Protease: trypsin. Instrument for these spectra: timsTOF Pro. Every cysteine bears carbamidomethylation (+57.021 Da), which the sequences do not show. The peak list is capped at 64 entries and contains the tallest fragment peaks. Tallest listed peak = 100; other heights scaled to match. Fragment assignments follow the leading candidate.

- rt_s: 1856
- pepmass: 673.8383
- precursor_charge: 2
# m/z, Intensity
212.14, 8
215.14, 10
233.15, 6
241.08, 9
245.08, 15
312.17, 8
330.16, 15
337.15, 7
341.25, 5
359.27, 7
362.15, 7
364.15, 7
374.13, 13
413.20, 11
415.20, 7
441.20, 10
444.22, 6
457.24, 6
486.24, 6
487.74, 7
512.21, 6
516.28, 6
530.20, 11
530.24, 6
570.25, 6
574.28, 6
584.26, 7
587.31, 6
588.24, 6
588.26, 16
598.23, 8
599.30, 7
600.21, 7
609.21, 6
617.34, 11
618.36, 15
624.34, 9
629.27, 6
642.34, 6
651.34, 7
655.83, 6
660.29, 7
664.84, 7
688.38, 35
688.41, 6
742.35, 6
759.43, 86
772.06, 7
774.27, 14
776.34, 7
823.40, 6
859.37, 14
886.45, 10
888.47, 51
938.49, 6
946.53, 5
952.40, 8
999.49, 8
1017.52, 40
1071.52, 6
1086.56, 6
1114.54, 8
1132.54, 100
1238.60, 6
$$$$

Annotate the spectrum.
688.38 [y6], 759.43 [y7 +A], 888.47 [y8 +E], 1017.52 [y9 +E], 1132.54 [y10 +D], 215.14 [b2 +TL], 330.16 [b3 +D], 588.26 [b5 +EE], 859.37 [b8 +AAE], 341.25 [y3-H2O], 999.49 [y9-H2O], 1114.54 [y10-H2O], 441.20 [b4-H2O], 570.25 [b5-H2O], 664.84 [prec-H2O²⁺], 245.08 [int DE]

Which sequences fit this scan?
TLDEEAAEEIVK
Estimated probability: 0.99

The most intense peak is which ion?
The annotation at m/z 1132.54 is y10, which stands for the last 10 residues (DEEAAEEIVK), charge 1+.

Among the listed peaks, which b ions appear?
b2, b3, b5 and b8.